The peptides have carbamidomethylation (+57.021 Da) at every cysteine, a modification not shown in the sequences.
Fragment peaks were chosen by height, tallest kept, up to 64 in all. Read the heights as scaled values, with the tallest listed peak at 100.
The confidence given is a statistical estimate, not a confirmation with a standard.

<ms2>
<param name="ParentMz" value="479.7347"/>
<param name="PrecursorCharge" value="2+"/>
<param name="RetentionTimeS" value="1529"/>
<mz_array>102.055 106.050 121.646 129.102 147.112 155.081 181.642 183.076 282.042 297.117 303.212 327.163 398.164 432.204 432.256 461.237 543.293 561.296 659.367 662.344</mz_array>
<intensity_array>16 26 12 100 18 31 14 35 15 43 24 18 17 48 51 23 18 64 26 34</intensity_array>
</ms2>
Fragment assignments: 147.112 y1 +K | 303.212 y2 +R | 432.256 y3 +E | 561.296 y4 +E | 662.344 y5 +T | 183.076 b2 +(pyro)-QA | 297.117 b3 +N | 398.164 b4 +T | 129.102 y1-H2O | 155.081 a2 | 102.055 imm. E
Best hit: (pyro)-QANTEERK [99%]
Modified residues: cyclisation to pyroglutamate on the N-terminus; Precursor mass error: +3.4 ppm; Intensity explained: 68%; Cleavages seen: 6 of 7; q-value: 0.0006; Precursor neutral mass: 957.455 Da; Order taken from the database: Q1-A2

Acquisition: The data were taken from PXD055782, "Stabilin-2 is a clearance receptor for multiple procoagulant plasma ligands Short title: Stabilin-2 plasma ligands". Material from Homo sapiens was analysed. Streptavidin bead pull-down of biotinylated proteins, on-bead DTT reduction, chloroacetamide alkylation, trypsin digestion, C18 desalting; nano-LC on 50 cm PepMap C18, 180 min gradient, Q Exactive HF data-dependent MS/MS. Conditions of this sample: material: cultured cells incubated with human plasma; treatment: human plasma and biotin (TurboID proximity labeling); extract: streptavidin pull-down of biotinylated proteins. The protein sample was treated with trypsin for digestion. Which fragmentation method? HCD.